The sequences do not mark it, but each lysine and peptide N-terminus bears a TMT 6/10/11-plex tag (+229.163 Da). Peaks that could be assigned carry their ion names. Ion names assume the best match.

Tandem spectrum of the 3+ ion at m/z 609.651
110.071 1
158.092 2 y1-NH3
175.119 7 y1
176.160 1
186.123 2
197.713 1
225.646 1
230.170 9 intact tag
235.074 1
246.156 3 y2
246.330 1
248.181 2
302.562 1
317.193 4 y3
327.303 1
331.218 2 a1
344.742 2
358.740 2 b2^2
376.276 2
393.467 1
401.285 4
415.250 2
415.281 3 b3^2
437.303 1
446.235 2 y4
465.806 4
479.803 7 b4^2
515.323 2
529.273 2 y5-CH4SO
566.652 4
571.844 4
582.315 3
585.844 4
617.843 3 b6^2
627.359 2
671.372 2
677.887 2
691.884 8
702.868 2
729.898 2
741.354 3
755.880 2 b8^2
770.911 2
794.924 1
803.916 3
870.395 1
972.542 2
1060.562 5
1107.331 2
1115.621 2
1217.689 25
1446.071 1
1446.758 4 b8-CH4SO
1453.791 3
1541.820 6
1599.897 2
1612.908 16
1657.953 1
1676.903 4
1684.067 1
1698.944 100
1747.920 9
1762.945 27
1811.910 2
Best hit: EKLEM(+15.99)EM(+15.99)EAAR [high, 90%]
PTMs: oxidation on M5 and oxidation on M7 | Molecular formula: C70[13C]8H133N17[15N]2O26S2 | Monoisotopic mass: 1825.9320 Da | Backbone bonds with an ion: 8 of 10 | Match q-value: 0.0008 | Stretches of unproven order: E1-K2, M5-E6

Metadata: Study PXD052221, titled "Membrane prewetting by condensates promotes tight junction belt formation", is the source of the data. Sample origin: Canis lupus familiaris. Conditions of this sample: strain: MDCK-II. The sample was digested using trypsin. Tandem mass spectra were obtained on Orbitrap Fusion Lumos.